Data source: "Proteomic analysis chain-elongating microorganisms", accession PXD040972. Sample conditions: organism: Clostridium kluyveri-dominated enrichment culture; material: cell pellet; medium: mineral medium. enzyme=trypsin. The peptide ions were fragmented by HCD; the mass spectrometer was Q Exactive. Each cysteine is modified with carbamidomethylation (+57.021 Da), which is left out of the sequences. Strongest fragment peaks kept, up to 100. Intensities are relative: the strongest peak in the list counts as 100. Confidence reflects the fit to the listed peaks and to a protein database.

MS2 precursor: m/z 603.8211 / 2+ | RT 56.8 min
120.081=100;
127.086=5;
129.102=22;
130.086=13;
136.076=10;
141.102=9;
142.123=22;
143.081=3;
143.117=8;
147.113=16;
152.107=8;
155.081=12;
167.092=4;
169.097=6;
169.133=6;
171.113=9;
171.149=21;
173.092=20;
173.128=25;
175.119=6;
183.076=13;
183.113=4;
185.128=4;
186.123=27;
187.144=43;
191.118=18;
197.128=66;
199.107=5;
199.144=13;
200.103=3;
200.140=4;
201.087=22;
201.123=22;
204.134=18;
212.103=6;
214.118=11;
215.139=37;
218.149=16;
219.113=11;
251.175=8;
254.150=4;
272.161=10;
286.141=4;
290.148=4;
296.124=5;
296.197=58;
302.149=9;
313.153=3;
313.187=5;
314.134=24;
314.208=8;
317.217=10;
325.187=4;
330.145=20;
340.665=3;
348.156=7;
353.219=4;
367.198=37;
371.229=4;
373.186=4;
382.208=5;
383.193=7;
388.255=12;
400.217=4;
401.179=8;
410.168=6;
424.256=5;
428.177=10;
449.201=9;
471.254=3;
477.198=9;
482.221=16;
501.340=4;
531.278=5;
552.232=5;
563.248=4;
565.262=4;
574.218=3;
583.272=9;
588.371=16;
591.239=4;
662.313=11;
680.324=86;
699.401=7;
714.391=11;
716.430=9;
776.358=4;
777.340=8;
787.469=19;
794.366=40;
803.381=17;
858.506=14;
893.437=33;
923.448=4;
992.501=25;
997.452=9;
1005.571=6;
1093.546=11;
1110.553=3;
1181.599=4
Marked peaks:
m/z 129.102: y1-H2O
m/z 130.086: y1-NH3
m/z 136.076: immonium Y
m/z 147.113: y1
m/z 171.113: int PT-CO
m/z 171.149: int VV-CO
m/z 173.128: int TV-CO
m/z 183.113: int TV-H2O
m/z 186.123: y2-H2O
m/z 187.144: a2
m/z 197.128: b2-H2O
m/z 199.107: int PT
m/z 199.144: int VV
m/z 201.123: int TV
m/z 204.134: y2
m/z 212.103: int NP
m/z 214.118: int VN
m/z 215.139: b2
m/z 296.124: int PTD-H2O
m/z 296.197: b3-H2O
m/z 313.153: int NPT
m/z 313.187: int VVN
m/z 314.134: int PTD
m/z 314.208: b3
m/z 340.665: y6²⁺
m/z 367.198: y3
m/z 428.177: int NPTD
m/z 477.198: int PTDY
m/z 482.221: y4
m/z 565.262: y5-H2O
m/z 583.272: y5
m/z 662.313: y6-H2O
m/z 680.324: y6
m/z 776.358: y7-H2O
m/z 777.340: y7-NH3
m/z 794.366: y7
m/z 893.437: y8
m/z 992.501: y9
m/z 1093.546: y10
Sequence: ITVVNPTDYGK (confident)
Mods: none
Error: -1.3 ppm
Bond coverage: 10 of 10
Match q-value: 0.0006